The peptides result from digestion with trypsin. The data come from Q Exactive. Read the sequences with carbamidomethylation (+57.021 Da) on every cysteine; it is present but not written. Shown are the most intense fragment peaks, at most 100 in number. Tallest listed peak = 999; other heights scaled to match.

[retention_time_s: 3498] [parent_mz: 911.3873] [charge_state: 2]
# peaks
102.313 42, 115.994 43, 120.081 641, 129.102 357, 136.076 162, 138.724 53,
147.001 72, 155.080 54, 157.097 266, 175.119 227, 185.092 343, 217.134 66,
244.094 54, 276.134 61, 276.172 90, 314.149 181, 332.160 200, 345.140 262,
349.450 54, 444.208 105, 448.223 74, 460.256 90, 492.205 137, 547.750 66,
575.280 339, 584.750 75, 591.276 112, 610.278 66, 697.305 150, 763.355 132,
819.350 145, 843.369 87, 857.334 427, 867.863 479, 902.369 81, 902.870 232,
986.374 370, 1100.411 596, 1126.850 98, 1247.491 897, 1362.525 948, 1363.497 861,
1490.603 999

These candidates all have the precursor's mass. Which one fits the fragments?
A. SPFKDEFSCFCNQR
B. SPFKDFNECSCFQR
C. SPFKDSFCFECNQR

Candidate B. The matched b and y ions number 10 for A, 15 for B and 10 for C.

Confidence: firm
Peak annotations:
immonium F	120.081
a2	157.097
y1	175.119
b2	185.092
internal NE	244.094
internal FQ	276.134
internal FK	276.172
b3-18	314.149
b3	332.160
b4	460.256
b5	575.280
y4	610.278
y5	697.305
y12^2	819.350
y6	857.334
y13^2	867.863
parent-18^2	902.369
parent-17^2	902.870
y7	986.374
y8	1100.411
y9	1247.491
y10	1362.525
y11	1490.603